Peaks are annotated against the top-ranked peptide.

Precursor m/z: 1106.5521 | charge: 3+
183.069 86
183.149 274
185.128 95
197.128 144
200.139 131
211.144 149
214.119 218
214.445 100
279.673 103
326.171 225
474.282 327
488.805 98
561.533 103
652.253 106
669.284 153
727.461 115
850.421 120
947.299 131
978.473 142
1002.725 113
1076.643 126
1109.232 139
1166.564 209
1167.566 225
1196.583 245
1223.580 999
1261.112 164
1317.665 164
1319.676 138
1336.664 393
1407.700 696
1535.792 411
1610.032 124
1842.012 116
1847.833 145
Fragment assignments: 183.149 (internal PL-CO) | 185.128 (internal AI) | 197.128 (b_2) | 200.139 (internal KA) | 211.144 (internal PL) | 326.171 (internal PLD) | 474.282 (y_3) | 669.284 (internal PLDNND) | 850.421 (y_6) | 978.473 (y_8) | 1166.564 (y_10) | 1167.566 (y_10 13C) | 1223.580 (y_11) | 1336.664 (y_12) | 1407.700 (y_13) | 1535.792 (y_14)
Putative peptide: VPLDNNDLIDTWEGTVKAIGSTGAFNDWIR [90%]
Chemical formula: C148H225N39O48; Calculated mass: 3316.6364 Da; Precursor error: -0.6 ppm; Share of listed intensity explained: 65%; Cleavages seen: 9 of 29; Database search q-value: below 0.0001; Source protein: Bacteriochlorophyll a protein (fmoA, Q46393); Protein's organism: Chlorobaculum tepidum; Precursor neutral mass: 3316.634 Da

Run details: The sample material stems from Chlorobaculum tepidum TLS. Recorded for this sample: material: whole cell lysate; time: 20 hours post incubation. The digestion used trypsin. Tandem mass spectra were obtained by HCD.